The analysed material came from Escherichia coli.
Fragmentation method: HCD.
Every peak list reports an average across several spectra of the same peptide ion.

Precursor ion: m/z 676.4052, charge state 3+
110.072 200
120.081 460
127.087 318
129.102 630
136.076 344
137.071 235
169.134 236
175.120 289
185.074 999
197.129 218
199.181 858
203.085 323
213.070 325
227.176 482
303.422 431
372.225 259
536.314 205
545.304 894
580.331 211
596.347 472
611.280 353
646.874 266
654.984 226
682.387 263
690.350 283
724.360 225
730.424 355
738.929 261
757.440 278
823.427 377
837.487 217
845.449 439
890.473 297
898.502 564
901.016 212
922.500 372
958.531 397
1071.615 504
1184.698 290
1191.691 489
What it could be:
* IIAGPVIATPPVQRLEPGAK [0.90]
Mods: none
Formula: C93H159N25O25
Explained intensity: 34%
Fragment assignments: 372.225 [y4+], 898.502 [y8+], 1191.691 [y11+ +PPV], 596.347 [y11++], 646.874 [y12++ +T], 682.387 [y13++ +A], 738.929 [y14++ +I], 901.016 [y18++], 227.176 [b2+ +II], 129.102 [y1-H2O+], 730.424 [y14-NH3++], 199.181 [a2+]